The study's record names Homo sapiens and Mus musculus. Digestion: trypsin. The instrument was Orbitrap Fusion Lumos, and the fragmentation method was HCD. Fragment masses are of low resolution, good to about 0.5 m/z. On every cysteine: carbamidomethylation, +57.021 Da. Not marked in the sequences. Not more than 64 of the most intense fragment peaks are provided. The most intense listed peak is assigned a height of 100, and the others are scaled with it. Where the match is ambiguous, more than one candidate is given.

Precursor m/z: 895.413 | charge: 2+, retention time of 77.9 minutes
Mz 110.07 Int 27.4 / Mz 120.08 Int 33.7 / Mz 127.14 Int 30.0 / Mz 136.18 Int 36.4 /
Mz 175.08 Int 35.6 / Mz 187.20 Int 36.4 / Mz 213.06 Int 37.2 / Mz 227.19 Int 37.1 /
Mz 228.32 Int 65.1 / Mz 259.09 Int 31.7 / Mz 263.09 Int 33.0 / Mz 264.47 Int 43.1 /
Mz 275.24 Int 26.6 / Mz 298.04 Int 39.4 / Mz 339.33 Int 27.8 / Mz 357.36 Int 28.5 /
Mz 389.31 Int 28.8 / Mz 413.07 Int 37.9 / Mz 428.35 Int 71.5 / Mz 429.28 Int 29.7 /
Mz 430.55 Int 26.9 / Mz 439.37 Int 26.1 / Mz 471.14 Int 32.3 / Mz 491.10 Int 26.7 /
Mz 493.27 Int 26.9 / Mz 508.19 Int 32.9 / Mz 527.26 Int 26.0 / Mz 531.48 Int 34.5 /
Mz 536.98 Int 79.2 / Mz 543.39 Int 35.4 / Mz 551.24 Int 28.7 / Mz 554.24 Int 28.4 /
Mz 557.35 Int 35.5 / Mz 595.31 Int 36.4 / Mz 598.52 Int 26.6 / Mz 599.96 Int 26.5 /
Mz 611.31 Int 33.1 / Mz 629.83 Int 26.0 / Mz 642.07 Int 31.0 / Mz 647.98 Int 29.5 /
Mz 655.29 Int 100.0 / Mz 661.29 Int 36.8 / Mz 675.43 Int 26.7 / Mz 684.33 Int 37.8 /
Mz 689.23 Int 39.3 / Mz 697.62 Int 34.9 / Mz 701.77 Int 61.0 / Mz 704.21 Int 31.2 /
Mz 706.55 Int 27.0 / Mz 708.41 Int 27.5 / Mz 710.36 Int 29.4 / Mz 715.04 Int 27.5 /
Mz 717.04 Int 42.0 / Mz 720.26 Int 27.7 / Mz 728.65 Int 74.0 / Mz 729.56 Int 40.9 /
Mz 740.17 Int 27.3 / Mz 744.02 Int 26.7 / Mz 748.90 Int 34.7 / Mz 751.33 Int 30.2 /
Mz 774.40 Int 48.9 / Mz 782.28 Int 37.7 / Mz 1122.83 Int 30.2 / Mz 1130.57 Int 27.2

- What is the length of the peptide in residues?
  The peptide is 16 residues long.

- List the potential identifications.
  QYFDFLSAYGAVSQGH
Posterior probability: 0.99

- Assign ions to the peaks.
  y2 +GH 213.06, y4 +SQ 428.35, y5 +V 527.26, y6 +A 598.52, y7 +G 655.29, b3 +QYF 439.37, b4 +D 554.24, b2-NH3 275.24, b5-NH3 684.33, imm. H 110.07, imm. F 120.08, imm. Y 136.18

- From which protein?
  Ornithine aminotransferase, mitochondrial (Oat, P29758, Mus musculus), residues 77 to 92.

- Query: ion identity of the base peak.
  The peak at m/z 655.29 is assigned to y7, which represents the last 7 residues (GAVSQGH), charge 1+.